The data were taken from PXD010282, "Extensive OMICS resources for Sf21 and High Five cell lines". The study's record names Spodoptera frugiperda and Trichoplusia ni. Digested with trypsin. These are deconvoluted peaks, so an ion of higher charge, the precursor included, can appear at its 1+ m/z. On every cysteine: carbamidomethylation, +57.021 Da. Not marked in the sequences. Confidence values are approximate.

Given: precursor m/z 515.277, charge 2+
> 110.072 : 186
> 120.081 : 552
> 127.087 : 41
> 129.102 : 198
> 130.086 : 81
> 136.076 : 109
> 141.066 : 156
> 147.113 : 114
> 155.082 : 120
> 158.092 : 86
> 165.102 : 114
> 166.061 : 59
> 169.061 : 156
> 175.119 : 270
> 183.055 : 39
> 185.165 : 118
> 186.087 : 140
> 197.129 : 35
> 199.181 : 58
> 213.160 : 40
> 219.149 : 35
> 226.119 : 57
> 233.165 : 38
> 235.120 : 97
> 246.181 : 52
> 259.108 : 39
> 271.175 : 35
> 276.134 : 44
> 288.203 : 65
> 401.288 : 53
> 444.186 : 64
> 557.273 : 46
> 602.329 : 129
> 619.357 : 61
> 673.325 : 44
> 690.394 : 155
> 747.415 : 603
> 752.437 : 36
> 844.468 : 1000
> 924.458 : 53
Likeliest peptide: ANPGAW(diox)ILR, leaning, 80% / ANPGAW(diox)LLR, doubtful, 5%
The sequence fits with Ile and with Leu.
Peak labels (top candidate): 175.119 y1, 288.203 y2, 401.288 y3, 619.357 y4, 690.394 y5, 747.415 y6, 844.468 y7, 186.087 b2, 271.175 y2-17, 602.329 y4-17, 169.061 b2-17, 158.092 a2, 127.087 internal PG-28, 155.082 internal PG, 226.119 internal PGA, 444.186 internal PGAW(diox), 557.273 internal PGAW(diox)I